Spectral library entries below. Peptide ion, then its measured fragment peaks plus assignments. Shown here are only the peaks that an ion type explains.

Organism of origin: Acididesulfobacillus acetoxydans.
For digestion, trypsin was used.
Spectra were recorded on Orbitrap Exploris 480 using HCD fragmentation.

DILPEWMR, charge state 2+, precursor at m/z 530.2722
mz:102.056 ab:9 "imm(E)"
mz:175.120 ab:8 "y(1)+"
mz:201.124 ab:61 "a(2)+"
mz:229.119 ab:34 "b(2)+"
mz:359.673 ab:31 "y(5)++"
mz:416.216 ab:4 "y(6)++"
mz:492.239 ab:9 "y(3)+"
mz:621.283 ab:11 "y(4)+"
mz:718.338 ab:100 "y(5)+"
mz:831.417 ab:24 "y(6)+"
Confidence: 0.99

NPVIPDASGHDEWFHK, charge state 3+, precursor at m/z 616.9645
mz:110.072 ab:27 "imm(H)"
mz:120.082 ab:8 "imm(F)"
mz:129.103 ab:43 "y(1)-H2O+"
mz:147.113 ab:15 "y(1)+"
mz:169.135 ab:10 "int PV-CO"
mz:184.109 ab:8 "a(2)+"
mz:197.129 ab:20 "int PV"
mz:212.104 ab:13 "b(2)+"
mz:284.174 ab:9 "y(2)+"
mz:294.146 ab:15 "b(3)-NH3+"
mz:311.173 ab:27 "b(3)+"
mz:607.273 ab:16 "y(10)++"
mz:664.794 ab:10 "y(11)++"
mz:704.311 ab:14 "y(12)-H2O++"
mz:713.316 ab:100 "y(12)++"
mz:769.861 ab:23 "y(13)++"
mz:861.404 ab:9 "y(6)+"
Confidence: 0.99